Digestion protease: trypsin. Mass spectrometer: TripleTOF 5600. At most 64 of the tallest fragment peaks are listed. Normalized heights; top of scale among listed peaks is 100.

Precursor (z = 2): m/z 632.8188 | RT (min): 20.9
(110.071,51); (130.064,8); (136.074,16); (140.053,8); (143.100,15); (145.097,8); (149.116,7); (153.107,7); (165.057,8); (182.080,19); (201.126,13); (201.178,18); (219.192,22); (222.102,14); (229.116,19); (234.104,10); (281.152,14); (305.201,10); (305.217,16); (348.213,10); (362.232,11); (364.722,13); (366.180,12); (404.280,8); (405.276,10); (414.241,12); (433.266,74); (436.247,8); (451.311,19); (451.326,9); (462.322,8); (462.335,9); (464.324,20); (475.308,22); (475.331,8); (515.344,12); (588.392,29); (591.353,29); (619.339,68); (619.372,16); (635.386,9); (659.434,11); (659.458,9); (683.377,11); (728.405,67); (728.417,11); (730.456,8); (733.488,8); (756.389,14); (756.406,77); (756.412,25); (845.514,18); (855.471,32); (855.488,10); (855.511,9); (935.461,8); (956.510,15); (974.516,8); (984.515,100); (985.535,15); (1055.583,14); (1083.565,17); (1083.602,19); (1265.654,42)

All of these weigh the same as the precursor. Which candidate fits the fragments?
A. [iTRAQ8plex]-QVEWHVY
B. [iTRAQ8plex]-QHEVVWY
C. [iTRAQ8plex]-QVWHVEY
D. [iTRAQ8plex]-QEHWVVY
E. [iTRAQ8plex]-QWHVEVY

Choose E, [iTRAQ8plex]-QWHVEVY.

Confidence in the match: high, 99%
Fragment ions: 182.08 y1 | 281.15 y2 | 433.27 b1 | 619.34 b2 | 756.41 b3 | 855.47 b4 | 984.52 b5 | 1083.60 b6 | 405.28 a1 | 591.35 a2 | 728.42 a3 | 956.51 a5 | 1055.58 a6 | 366.18 HVE internal | 110.07 imm. H | 136.07 imm. Y | 985.54 b5+i